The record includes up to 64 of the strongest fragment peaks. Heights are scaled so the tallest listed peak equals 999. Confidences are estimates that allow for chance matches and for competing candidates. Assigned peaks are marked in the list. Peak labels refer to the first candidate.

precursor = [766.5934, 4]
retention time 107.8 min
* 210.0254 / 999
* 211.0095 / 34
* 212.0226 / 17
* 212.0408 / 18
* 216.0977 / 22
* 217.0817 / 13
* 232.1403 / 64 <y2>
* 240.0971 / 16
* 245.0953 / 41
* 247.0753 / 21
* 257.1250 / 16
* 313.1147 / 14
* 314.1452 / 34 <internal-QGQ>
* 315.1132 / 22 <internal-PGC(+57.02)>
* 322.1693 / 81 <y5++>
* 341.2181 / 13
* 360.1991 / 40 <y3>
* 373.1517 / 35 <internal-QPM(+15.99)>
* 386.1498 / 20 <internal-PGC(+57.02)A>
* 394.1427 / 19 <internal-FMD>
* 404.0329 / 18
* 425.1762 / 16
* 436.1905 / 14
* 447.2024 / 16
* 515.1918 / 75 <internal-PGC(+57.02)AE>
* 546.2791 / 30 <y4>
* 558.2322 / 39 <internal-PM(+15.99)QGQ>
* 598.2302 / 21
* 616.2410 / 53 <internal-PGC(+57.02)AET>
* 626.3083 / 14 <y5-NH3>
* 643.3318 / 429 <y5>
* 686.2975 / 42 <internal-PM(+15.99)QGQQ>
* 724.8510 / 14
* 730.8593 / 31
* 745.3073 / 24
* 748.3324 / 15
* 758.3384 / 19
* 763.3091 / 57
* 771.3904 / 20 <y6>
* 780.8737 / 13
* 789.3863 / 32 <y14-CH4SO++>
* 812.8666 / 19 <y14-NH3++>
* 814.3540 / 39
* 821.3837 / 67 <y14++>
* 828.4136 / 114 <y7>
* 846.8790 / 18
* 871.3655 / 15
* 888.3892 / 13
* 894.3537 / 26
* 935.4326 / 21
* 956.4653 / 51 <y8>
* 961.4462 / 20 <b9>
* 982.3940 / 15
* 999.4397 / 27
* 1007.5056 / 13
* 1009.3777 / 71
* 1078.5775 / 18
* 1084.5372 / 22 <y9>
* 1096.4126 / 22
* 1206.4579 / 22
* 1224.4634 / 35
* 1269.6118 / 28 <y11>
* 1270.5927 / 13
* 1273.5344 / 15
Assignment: VVPGC(+57.02)AETFMDSQPM(+15.99)QGQQQGQPWQGR, probability 0.85 / none of these, probability 0.15
Mods: carbamidomethylation on C5 and oxidation on M15 | Chemical formula: C128H195N39O43S3 | Calculated monoisotopic mass: 3062.3433 Da | Error: +0.4 ppm | Share of listed intensity explained: 42% | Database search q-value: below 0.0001 | Residues whose order the peaks leave open: V1-F9, M10-Q13, P14-Q16, G17-Q18, G26-R27

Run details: The sample material stems from Arabidopsis thaliana. Conditions of this sample: material: seedlings, GFP immunoprecipitate. The proteins were cleaved with trypsin. For these measurements the instrument was Q Exactive Plus.